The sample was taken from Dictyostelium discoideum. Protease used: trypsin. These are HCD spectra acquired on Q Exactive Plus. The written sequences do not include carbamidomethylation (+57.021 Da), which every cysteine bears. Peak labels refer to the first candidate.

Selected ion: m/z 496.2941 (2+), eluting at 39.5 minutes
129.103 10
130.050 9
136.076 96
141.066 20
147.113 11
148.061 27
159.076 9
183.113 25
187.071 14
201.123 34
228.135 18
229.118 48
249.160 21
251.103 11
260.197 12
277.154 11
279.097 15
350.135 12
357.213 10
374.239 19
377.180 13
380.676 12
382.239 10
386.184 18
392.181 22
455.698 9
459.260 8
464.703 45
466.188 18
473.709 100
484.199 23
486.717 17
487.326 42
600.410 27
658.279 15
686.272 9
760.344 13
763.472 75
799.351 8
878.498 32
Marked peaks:
y1: 147.11
y2: 260.20
y3: 374.24
y4: 487.33
y5: 600.41
y6: 763.47
y6^2: 382.24
y7: 878.50
b2: 229.12
b3: 392.18
y1-H2O: 129.10
y3-NH3: 357.21
a2: 201.12
int. LN: 228.14
int. YI-CO: 249.16
int. DY-CO: 251.10
int. YI: 277.15
int. DY: 279.10
immonium Y: 136.08
Possible identities:
1. LDYILNLK [99%]
PTMs: none | Intensity explained: 55% | Cleavages seen: 7 of 7 | Source protein: Small ribosomal subunit protein uS4 (rps9, P14132) | Observed mass: 990.574 Da | Order not fixed by the main ion series: none